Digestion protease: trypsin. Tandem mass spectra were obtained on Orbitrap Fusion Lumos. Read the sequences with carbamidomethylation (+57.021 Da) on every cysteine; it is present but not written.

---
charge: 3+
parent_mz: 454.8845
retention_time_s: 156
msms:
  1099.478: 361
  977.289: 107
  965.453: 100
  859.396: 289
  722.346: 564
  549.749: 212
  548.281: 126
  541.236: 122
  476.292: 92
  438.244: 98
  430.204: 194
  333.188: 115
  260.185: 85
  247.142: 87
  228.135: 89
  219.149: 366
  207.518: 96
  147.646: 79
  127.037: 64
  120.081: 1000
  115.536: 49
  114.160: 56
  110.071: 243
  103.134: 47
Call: FVQEHSSSQGTR
Assignment confidence: 0.90
Formula: C56H87N19O21; Calculated mass: 1361.6324 Da; Error: -0.5 ppm; Explained intensity: 79%; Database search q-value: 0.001; Observed mass: 1361.632 Da
Annotation: 333.188 y3, 548.281 y5, 722.346 y7, 859.396 y8, 430.204 y8^2, 247.142 b2, 1099.478 y10-NH3, 549.749 y10-H2O^2, 219.149 a2, 228.135 internal-VQ, 110.071 immonium H, 120.081 immonium F